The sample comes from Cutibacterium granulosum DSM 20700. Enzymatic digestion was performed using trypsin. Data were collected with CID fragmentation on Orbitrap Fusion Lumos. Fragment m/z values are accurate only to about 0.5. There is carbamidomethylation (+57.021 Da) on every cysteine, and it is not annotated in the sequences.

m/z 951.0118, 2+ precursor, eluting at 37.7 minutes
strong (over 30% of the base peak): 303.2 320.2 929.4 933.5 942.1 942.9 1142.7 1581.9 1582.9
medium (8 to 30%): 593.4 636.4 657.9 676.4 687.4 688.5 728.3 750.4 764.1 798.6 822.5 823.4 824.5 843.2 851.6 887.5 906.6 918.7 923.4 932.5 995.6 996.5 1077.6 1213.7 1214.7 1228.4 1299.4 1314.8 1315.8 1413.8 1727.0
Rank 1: YRPAVTAFGGGHGLAASLR (firm)
Precursor error: +1.2 ppm
Explained intensity: 58%
Observed mass: 1900.009 Da
What each peak is: 687.4: y(7) | 824.5: y(8) | 995.6: y(11) | 1142.7: y(12) | 1213.7: y(13) | 1314.8: y(14) | 657.9: y(14) 2+ | 1413.8: y(15) | 1581.9: y(17) | 320.2: b(2) | 906.6: b(8) | 1077.6: b(11) | 636.4: b(13) 2+ | 764.1: b(16) 2+ | 1727.0: b(18) | 303.2: b(2)-NH3 | 942.1: prec-H2O 2+ | 996.5: y(11) isotope | 1315.8: y(14) isotope | 1582.9: y(17) isotope